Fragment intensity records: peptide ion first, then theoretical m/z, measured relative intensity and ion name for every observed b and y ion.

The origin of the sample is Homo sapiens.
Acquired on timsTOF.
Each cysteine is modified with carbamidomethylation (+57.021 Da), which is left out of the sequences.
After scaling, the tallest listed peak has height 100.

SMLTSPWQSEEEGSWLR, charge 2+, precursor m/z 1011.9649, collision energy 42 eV
• 1590.718 — 28 (y13)
• 1503.686 — 40 (y12)
• 1276.551 — 41 (b11)
• 1220.554 — 57 (y10)
• 1092.496 — 30 (y9)
• 1018.466 — 27 (b9)
• 1005.464 — 77 (y8)
• 931.434 — 39 (b8)
• 876.421 — 50 (y7)
• 803.376 — 55 (b7)
• 747.378 — 41 (y6)
• 618.336 — 46 (y5)
• 617.296 — 45 (b6)
• 561.314 — 88 (y4)
• 520.244 — 50 (b5)
• 474.282 — 34 (y3)
• 433.212 — 100 (b4)
• 332.164 — 60 (b3)

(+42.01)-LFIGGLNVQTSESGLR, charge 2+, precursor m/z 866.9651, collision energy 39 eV
• 1430.760 — 22 (y14)
• 1317.676 — 48 (y13)
• 1301.674 — 24 (b12)
• 1260.654 — 18 (y12)
• 1203.633 — 12 (y11)
• 1172.631 — 25 (b11)
• 1090.549 — 62 (y10)
• 1085.599 — 17 (b10)
• 984.551 — 25 (b9)
• 976.506 — 21 (y9)
• 877.437 — 66 (y8)
• 856.493 — 74 (b8)
• 757.424 — 31 (b7)
• 749.379 — 58 (y7)
• 648.331 — 36 (y6)
• 643.381 — 100 (b6)
• 561.299 — 32 (y5)
• 530.297 — 79 (b5)
• 473.276 — 70 (b4)
• 432.257 — 35 (y4)
• 416.254 — 39 (b3)
• 345.224 — 18 (y3)
• 303.170 — 75 (b2)

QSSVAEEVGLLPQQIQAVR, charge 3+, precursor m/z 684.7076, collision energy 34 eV
• 1466.749 — 39 (b14)
• 1222.727 — 12 (y11)
• 1113.579 — 18 (b11)
• 1052.621 — 51 (y9)
• 1000.495 — 26 (b10)
• 939.537 — 61 (y8)
• 887.411 — 100 (b9)
• 842.484 — 45 (y7)
• 830.389 — 28 (b8)
• 731.321 — 34 (b7)
• 714.426 — 63 (y6)
• 602.278 — 86 (b6)
• 586.367 — 20 (y5)
• 583.356 — 36 (y10^2)
• 526.814 — 52 (y9^2)
• 473.283 — 39 (y4)
• 473.235 — 37 (b5)
• 470.272 — 66 (y8^2)
• 402.198 — 35 (b4)
• 345.224 — 45 (y3)
• 216.098 — 56 (b2)

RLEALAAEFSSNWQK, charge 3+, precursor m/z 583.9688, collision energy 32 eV
• 1280.627 — 5 (y11)
• 1167.543 — 5 (y10)
• 1096.506 — 8 (y9)
• 1088.573 — 6 (b10)
• 1025.469 — 3 (y8)
• 1001.541 — 9 (b9)
• 896.426 — 20 (y7)
• 854.473 — 49 (b8)
• 749.358 — 50 (y6)
• 725.430 — 59 (b7)
• 662.326 — 52 (y5)
• 654.393 — 100 (b6)
• 645.328 — 20 (b12^2)
• 584.275 — 16 (y10^2)
• 583.356 — 44 (b5)
• 575.294 — 23 (y4)
• 470.272 — 10 (b4)
• 461.251 — 27 (y3)
• 427.740 — 18 (b8^2)
• 399.235 — 10 (b3)
• 363.219 — 20 (b7^2)
• 327.700 — 10 (b6^2)
• 275.171 — 9 (y2)
• 270.192 — 5 (b2)

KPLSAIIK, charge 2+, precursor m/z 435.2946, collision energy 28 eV
• 741.487 — 100 (y7)
• 723.476 — 12 (b7)
• 644.434 — 39 (y6)
• 610.392 — 23 (b6)
• 531.350 — 22 (y5)
• 497.308 — 14 (b5)
• 444.318 — 9 (y4)
• 426.271 — 9 (b4)
• 373.281 — 26 (y3)
• 339.239 — 13 (b3)
• 260.197 — 18 (y2)